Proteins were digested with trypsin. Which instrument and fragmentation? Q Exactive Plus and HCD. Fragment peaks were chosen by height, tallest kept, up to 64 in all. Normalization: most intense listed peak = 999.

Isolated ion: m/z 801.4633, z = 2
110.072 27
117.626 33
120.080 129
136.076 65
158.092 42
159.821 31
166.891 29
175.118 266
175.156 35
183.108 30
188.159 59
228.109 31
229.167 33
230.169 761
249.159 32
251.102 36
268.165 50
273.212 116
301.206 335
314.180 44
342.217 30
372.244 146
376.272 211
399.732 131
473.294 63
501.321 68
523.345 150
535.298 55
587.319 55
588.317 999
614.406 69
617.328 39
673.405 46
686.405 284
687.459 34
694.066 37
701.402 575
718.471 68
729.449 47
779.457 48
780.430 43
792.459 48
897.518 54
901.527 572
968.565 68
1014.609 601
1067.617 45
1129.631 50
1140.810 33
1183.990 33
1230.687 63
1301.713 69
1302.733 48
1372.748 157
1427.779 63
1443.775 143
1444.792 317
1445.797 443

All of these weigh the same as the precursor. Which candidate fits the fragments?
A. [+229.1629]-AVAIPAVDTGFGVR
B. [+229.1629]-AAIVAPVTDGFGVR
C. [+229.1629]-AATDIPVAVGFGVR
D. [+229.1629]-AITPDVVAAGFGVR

C, peptide [+229.1629]-AATDIPVAVGFGVR.

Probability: 99%
Peak assignments:
  175.118 y1+
  535.298 y5+
  901.527 y9+
  1014.609 y10+
  1129.631 y11+
  1230.687 y12+
  1301.713 y13+
  301.206 b1+
  372.244 b2+
  473.294 b3+
  588.317 b4+
  701.402 b5+
  897.518 b7+
  968.565 b8+
  1067.617 b9+
  158.092 y1-NH3+
  314.180 y3-NH3+
  617.328 y6-NH3+
  780.430 b6-H2O+
  273.212 a1+
  673.405 a5+
  792.459 precursor-H2O++
  268.165 internal PVA
  120.080 F immonium
  230.169 tag ion